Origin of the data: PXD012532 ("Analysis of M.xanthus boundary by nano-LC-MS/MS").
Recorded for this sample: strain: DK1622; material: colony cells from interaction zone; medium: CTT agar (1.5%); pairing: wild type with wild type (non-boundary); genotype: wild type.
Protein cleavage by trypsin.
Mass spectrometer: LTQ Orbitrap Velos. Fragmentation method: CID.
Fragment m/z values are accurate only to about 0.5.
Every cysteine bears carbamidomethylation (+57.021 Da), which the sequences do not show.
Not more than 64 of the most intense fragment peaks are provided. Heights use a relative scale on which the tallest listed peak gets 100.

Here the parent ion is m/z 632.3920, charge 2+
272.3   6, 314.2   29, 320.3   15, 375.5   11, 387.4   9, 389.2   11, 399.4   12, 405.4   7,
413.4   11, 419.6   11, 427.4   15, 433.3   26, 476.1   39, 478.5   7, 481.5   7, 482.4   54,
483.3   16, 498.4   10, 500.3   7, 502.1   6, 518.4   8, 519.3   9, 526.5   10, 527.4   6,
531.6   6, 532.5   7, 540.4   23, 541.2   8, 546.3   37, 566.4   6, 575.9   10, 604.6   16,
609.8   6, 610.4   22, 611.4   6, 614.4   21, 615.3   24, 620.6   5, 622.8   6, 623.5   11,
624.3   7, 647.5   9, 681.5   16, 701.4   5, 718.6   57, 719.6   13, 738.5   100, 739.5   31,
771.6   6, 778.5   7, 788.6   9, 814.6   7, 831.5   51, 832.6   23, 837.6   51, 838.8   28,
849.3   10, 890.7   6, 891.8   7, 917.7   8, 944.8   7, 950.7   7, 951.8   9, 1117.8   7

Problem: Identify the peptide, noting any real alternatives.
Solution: LAEIVGAKPLPR
Assignment confidence: 99%

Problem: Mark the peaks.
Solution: 738.5 = y7, 482.4 = y4, 837.6 = y8, 476.1 = y9²⁺, 739.5 = y7 iso1, 314.2 = b3, 838.8 = y8 iso1, 540.4 = y10²⁺, 610.4 = y5, 483.3 = y4 iso1, 681.5 = y6, 427.4 = b4, 623.5 = prec-H2O²⁺, 419.6 = y8²⁺, 498.4 = a5, 575.9 = y11²⁺, 526.5 = b5, 950.7 = y9, 611.4 = y5 iso1, 272.3 = y2

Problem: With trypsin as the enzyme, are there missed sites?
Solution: Missed sites: 0.

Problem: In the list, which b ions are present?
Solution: b3, b4 and b5.

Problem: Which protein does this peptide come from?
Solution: DNA topoisomerase domain protein (MXAN_1532, Q1DC39), residues 39 to 50.